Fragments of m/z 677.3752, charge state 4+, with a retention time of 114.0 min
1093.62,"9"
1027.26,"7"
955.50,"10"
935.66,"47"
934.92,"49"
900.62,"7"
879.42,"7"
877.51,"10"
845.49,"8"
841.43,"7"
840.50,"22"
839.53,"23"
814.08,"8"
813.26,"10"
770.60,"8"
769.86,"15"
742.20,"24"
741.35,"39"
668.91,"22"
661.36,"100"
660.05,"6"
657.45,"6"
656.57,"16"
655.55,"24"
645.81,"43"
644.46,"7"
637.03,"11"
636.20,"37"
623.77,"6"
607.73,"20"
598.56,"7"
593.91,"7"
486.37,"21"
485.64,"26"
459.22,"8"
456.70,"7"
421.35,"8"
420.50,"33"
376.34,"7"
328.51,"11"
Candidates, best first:
- [+229.1629]-GK[+229.1629]PVEPFGPIGSQDPSPVFHR (confidence 99%)
Elemental formula: C119[13C]8H194N30[15N]2O33 | Explained intensity: 54% | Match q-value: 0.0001 | Source protein: tRNA (carboxymethyluridine(34)-5-O)-methyltransferase ALKBH8 (ALKBH8, Q96BT7) | Taxon: Homo sapiens | Neutral mass: 2705.472 Da | Stretches of unproven order: G1-K2, P3-E5, P6-F7, P9-G11, Q13-D14, P15-S16, P17-V18, F19-R21
Peaks accounted for: y12-H2O 2+ 661.36, b14 2+ 934.92, b3 or b10 2+ 741.35, b8 2+ 636.20, y7 2+ or b4 2+ 420.50, b5 2+ 485.64, y5 655.55, y7 839.53, b7 2+ 607.73, b11 2+ 769.86, y5 2+ 328.51, b12 2+ 813.26, y3 459.22, b2 644.46

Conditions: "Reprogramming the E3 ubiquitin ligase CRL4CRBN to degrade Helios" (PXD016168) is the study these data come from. The sample under study is from Homo sapiens. The protein sample was treated with trypsin for digestion. Acquired on Orbitrap Fusion Lumos with CID. Fragment tolerance: 0.5 m/z.